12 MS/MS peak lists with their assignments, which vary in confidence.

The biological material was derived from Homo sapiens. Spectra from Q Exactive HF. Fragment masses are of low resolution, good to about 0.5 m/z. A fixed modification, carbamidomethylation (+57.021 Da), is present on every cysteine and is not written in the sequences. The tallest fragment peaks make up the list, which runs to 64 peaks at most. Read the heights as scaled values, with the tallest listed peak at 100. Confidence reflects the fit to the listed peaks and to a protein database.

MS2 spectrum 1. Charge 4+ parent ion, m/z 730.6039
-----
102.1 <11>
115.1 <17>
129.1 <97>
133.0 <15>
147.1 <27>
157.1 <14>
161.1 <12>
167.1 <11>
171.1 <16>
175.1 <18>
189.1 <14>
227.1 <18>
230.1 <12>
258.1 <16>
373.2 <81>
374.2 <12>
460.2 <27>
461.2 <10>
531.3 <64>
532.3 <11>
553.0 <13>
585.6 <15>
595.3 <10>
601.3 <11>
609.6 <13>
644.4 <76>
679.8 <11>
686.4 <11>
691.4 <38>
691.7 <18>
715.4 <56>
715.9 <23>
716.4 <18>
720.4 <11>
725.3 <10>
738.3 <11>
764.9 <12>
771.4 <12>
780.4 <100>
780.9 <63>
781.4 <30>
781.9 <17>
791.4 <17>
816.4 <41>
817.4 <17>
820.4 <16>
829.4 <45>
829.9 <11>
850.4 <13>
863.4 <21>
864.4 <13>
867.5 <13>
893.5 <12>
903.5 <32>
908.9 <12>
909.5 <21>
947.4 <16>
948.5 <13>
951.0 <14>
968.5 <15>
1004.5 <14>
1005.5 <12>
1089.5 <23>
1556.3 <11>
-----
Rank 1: no reliable match

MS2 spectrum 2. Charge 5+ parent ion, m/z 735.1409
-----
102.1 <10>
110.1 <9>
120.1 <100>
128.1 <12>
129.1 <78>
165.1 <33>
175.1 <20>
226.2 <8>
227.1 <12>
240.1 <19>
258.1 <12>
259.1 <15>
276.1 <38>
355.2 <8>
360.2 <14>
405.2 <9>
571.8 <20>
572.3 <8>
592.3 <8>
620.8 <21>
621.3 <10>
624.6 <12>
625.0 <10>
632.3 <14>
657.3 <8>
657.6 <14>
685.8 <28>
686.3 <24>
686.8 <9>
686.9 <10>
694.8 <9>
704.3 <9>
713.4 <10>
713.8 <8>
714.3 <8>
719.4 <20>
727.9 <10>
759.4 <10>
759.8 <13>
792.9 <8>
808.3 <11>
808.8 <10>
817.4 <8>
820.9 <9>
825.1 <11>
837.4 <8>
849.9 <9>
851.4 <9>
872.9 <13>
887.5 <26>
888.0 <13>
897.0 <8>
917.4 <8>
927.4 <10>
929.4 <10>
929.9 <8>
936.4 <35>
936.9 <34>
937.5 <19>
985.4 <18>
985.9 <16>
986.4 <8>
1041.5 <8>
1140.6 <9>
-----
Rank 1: no confident match

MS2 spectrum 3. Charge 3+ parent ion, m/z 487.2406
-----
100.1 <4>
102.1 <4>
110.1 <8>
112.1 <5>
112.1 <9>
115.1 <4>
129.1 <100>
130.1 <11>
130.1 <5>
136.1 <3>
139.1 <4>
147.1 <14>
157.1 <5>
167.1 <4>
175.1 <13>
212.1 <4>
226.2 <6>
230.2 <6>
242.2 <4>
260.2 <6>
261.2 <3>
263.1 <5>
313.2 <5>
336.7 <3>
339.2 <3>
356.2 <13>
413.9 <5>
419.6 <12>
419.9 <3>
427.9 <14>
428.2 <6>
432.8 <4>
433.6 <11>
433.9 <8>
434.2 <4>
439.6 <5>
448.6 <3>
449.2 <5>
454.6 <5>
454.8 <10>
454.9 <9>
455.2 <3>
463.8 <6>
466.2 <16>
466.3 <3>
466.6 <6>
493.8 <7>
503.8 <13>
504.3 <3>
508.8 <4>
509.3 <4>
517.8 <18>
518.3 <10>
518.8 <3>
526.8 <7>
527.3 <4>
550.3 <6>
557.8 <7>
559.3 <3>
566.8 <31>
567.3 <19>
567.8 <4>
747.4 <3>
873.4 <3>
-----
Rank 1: RIPET(ph)M(ox)ATFGLK, 0.45; alternatively RIPETM(ox)AT(ph)FGLK, 0.30; alternatively VGRT(ph)MSHHAAALK selected as M+1, 0.10; alternatively something unlisted, 0.15
Identified fragments, assuming the first: 129.1: a1 or y1-H2O | 147.1: y1 | 433.6: y8-H3PO4^2+ | 454.8: parent-H3PO4^3+ | 260.2: y2

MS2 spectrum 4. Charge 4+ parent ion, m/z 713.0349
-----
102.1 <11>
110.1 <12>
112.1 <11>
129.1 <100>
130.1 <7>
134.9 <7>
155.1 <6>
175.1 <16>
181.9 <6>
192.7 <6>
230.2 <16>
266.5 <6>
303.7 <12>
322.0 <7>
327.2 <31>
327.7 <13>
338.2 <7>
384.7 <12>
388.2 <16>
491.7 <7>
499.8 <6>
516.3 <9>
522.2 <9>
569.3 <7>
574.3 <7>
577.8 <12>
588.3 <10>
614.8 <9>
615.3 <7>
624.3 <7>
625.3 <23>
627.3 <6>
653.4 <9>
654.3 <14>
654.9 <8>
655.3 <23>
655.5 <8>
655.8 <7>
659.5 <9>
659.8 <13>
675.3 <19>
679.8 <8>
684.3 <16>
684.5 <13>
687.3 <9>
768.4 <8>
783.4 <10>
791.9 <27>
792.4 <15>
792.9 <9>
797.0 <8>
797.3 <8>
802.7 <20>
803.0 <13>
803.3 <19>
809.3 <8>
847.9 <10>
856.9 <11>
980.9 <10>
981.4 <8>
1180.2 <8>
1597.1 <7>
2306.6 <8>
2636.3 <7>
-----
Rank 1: no reliable match

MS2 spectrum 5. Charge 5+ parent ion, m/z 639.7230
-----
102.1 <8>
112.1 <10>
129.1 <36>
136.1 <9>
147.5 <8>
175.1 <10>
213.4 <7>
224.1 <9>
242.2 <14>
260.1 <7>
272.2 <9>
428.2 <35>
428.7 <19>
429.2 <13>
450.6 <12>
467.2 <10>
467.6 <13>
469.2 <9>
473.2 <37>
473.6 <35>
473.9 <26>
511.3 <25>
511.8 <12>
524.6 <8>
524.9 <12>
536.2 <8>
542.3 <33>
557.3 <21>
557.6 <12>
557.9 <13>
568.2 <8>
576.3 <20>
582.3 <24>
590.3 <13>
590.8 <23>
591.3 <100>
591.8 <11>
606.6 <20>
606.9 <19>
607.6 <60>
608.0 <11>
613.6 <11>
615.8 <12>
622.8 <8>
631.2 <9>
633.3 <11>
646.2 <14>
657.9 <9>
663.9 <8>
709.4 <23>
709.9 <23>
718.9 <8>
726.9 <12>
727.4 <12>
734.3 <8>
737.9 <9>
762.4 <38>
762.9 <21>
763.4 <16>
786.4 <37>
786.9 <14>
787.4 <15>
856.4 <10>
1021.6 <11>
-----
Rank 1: unknown

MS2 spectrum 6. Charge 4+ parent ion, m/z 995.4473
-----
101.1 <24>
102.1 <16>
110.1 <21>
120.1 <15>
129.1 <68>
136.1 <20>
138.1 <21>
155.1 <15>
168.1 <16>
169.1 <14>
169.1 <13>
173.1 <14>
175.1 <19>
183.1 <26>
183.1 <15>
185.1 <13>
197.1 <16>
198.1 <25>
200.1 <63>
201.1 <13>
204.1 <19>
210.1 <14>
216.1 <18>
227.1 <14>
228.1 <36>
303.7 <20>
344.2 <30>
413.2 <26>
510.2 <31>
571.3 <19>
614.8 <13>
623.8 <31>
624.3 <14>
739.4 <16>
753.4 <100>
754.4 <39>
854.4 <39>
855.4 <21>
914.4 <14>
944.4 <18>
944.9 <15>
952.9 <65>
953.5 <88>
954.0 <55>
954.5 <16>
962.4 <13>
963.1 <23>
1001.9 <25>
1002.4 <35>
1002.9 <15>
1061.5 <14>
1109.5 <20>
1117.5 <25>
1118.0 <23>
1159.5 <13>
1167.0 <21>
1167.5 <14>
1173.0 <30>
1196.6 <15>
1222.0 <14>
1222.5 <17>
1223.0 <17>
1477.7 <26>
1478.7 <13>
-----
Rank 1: no peptide assigned

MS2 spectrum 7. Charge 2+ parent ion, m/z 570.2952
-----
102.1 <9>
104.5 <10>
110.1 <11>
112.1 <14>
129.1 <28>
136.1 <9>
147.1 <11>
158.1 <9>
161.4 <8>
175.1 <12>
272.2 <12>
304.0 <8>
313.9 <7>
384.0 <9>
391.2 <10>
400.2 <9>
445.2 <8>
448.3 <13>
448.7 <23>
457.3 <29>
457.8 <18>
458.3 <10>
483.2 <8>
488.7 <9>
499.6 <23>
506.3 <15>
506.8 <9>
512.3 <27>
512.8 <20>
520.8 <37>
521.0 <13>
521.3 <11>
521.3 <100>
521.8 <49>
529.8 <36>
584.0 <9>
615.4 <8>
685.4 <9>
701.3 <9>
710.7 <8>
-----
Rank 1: KIVNEVTT(ph)R, 0.65; alternatively KIVNEVT(ph)TR, 0.30
Identified fragments, assuming the first: 521.3: parent-H3PO4^2+ | 457.3: y3 | 506.3: y8^2+ | 175.1: y1 | 685.4: y5 | 701.3: y6-H3PO4 | 158.1: y1-NH3 | 400.2: y6^2+

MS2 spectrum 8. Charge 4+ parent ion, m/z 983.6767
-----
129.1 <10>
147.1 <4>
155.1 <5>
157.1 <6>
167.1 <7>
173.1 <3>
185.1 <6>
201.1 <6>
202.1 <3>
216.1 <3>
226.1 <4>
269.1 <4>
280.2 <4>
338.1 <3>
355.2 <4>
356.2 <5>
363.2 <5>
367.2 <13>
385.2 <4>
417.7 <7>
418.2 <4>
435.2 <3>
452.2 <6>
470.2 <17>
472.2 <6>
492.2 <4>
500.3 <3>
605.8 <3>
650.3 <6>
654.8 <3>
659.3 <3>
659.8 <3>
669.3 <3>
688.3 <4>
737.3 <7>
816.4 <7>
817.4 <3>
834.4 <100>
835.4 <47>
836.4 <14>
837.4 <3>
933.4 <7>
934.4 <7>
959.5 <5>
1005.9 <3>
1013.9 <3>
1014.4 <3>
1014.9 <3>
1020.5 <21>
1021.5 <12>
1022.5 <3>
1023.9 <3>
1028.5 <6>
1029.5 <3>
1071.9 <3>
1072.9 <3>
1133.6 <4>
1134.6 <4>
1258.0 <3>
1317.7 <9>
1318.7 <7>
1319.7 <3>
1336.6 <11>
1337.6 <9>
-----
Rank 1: not identified

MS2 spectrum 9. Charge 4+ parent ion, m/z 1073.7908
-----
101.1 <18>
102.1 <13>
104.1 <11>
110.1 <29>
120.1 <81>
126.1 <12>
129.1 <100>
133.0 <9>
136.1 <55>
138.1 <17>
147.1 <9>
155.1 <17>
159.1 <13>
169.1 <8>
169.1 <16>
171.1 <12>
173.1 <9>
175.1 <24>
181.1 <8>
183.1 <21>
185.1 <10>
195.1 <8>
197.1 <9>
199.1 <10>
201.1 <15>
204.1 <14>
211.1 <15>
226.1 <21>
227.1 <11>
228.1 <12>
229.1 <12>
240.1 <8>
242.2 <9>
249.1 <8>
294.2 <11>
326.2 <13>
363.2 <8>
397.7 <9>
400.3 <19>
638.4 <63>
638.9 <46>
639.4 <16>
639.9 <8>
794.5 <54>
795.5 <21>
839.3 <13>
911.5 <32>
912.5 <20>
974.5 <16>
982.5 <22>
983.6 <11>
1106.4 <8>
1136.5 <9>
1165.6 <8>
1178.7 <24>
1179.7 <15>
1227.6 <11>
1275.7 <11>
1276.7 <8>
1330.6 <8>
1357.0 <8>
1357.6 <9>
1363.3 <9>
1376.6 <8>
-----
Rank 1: no confident match

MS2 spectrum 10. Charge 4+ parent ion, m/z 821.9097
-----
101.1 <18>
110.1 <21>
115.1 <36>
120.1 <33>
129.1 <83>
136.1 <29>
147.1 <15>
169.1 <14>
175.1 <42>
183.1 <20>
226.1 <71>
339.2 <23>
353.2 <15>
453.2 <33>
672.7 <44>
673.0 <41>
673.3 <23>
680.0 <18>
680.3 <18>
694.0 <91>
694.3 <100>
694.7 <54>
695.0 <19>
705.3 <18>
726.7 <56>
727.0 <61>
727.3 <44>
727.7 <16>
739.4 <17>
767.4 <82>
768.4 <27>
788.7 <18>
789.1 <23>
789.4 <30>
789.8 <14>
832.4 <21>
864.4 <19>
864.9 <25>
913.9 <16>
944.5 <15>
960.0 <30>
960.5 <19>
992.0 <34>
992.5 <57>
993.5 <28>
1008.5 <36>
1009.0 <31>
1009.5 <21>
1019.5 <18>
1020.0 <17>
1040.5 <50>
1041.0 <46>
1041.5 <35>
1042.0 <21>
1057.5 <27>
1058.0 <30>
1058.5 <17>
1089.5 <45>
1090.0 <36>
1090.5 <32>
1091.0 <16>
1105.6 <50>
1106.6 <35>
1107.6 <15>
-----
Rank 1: no peptide assigned

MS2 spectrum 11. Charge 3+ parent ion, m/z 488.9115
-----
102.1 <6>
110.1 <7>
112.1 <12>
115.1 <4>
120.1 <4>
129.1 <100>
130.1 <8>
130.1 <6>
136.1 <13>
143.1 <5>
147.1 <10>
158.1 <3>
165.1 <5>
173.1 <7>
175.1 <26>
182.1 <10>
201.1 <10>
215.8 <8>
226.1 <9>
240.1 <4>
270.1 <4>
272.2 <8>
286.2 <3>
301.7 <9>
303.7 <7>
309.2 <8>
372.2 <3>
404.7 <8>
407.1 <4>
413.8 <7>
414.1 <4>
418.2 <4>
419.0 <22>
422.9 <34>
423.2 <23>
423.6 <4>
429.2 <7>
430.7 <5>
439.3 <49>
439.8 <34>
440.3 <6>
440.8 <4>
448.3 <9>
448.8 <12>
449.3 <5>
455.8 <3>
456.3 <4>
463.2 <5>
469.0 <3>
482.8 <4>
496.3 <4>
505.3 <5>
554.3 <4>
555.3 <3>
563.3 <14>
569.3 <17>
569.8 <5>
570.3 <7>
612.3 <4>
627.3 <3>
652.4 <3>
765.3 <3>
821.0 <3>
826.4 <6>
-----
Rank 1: KLSAGTKAKT(ph)T(ph)AK, 0.25; alternatively KLSAGT(ph)KAKT(ph)TAK, 0.20; alternatively GHSHQRRTSNER, 0.15; alternatively KLSAGT(ph)KAKTT(ph)AK, 0.10; alternatively something unlisted, 0.30
Identified fragments, assuming the first: 129.1: y1-H2O | 439.3: b5-H2O | 563.3: y11-H3PO4^2+ or y4-NH3 | 201.1: y2-NH3 or b4^2+ | 147.1: y1 | 612.3: y11^2+ | 455.8: y8-H3PO4^2+

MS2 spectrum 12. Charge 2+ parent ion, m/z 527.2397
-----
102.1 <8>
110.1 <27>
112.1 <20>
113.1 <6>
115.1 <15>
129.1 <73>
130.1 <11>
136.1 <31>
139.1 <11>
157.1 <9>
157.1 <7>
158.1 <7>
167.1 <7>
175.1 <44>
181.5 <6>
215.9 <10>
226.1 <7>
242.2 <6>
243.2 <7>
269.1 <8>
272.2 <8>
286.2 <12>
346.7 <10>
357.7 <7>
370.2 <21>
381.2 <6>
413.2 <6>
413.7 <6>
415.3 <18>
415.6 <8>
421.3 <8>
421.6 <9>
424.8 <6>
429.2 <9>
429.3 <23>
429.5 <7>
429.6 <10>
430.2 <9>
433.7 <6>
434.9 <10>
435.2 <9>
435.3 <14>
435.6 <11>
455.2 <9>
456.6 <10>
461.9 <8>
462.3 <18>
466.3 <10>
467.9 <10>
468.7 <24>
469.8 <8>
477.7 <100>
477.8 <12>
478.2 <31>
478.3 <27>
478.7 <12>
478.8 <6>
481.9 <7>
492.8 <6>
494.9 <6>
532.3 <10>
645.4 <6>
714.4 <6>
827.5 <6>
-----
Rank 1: unassigned